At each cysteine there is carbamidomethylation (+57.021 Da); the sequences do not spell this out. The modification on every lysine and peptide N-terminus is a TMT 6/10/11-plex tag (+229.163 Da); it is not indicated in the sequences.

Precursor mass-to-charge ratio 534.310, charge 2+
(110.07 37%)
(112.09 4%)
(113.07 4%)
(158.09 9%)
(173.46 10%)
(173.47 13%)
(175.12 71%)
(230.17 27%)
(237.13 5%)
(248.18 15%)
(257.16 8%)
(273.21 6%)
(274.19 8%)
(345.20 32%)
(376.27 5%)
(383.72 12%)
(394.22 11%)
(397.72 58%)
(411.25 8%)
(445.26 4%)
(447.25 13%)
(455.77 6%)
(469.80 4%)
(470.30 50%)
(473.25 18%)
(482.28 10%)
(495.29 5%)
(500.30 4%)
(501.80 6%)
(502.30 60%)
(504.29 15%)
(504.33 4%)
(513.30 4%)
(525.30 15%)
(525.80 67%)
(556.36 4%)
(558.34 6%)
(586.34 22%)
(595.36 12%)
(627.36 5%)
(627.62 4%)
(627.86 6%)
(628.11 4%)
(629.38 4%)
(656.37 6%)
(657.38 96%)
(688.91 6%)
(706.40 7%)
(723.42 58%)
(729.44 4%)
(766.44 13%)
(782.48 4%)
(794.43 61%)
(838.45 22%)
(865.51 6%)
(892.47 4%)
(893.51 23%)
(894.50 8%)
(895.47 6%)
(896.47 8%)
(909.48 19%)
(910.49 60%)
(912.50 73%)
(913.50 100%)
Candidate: DQLAHVR
Conf.: 0.99
Alternative assignments: nothing close
PTMs: only the fixed ones
Calculated monoisotopic mass: 1066.6086 Da
Cleavages seen: 6 of 6
From protein: non-specific serine/threonine protein kinase (CTHT_0034970, G0S6N1)
Taxon: Chaetomium thermophilum
Precursor neutral mass: 1066.605 Da
Stretches of unproven order: none
Fragment annotation:
y1+	175.12
y2+	274.19
y3+	411.25
y4+	482.28
y5+	595.36
y6+	723.42
b1+	345.20
b2+	473.25
b3+	586.34
b4+	657.38
b5+	794.43
b5++	397.72
b6+	893.51
b6++	447.25
y1-NH3+	158.09
y2-NH3+	257.16
y3-NH3+	394.22
y6-NH3+	706.40
a2+	445.26
a3+	558.34
a4+	629.38
a5+	766.44
a6+	865.51
precursor-H2O++	525.30
precursor-NH3++	525.80
int HV	237.13
imm(H)	110.07
imm(R-NH3)	112.09
whole tag	230.17

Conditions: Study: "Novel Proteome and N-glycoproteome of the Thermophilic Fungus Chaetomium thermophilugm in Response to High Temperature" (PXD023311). The specimen is from Thermochaetoides thermophila. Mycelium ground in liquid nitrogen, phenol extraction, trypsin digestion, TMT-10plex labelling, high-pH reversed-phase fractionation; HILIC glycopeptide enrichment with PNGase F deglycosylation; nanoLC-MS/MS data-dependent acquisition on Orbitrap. Sample conditions: strain: CGMCC 3.17990; material: mycelium; medium: CCM medium; time: 3 days growth; temperature: 30, 50 and 55 °C mixed in one TMT set; fraction: 16. Digestion was done with trypsin. Mass spectrometer Q Exactive Plus, fragmentation HCD.